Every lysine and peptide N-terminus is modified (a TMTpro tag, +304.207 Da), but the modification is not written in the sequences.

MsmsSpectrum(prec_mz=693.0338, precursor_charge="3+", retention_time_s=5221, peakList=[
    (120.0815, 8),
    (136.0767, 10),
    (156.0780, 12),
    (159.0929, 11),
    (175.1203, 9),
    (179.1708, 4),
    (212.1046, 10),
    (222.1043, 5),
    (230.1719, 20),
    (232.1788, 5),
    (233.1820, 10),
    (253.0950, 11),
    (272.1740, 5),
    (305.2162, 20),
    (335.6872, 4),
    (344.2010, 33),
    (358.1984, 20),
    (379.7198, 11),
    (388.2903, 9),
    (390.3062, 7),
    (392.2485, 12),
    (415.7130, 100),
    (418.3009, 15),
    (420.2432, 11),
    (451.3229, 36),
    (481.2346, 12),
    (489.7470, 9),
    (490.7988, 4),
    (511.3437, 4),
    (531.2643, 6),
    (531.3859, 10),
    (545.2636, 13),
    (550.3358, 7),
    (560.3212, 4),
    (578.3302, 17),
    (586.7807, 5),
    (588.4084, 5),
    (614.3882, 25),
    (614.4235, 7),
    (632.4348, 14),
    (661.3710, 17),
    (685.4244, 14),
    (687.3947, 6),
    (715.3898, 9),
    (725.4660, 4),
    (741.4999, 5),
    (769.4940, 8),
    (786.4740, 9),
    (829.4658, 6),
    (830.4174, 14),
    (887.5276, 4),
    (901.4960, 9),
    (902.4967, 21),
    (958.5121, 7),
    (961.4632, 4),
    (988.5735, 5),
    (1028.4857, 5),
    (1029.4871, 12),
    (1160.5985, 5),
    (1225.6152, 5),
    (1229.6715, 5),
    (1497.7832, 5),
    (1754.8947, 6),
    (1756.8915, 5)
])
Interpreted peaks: 451.3229 [y1], 614.3882 [y2], 685.4244 [y3], 786.4740 [y4], 887.5276 [y5], 988.5735 [y6], 392.2485 [b1], 578.3302 [b2], 715.3898 [b3], 358.1984 [b3++], 830.4174 [b4], 415.7130 [b4++], 961.4632 [b5], 481.2346 [b5++], 545.2636 [b6++], 1229.6715 [y8-H2O], 560.3212 [b2-H2O], 586.7807 [b7-H2O++], 550.3358 [a2], 687.3947 [a3], 253.0950 [internal-HD], 136.0767 [imm. Y], 159.0929 [imm. W], 305.2162 [whole tag]
Top hit: SWHDMQTTTAYK (confidence 0.99)
Monoisotopic mass: 2076.0596 Da | Explained intensity: 51% | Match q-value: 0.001 | Source protein: Tumor protein D53 (Tpd52l1, O54818) | Protein positions: 86-97 | Protein's organism: Mus musculus | Neutral mass: 2076.080 Da | Stretches of unproven order: none

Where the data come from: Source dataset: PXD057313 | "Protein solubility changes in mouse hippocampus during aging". The sample was sourced from Mus musculus. The sample: run type: fraction series; material: hippocampus; fraction: 6. The peptides result from digestion with trypsin. Instrument: Orbitrap Exploris 480; fragmentation: HCD.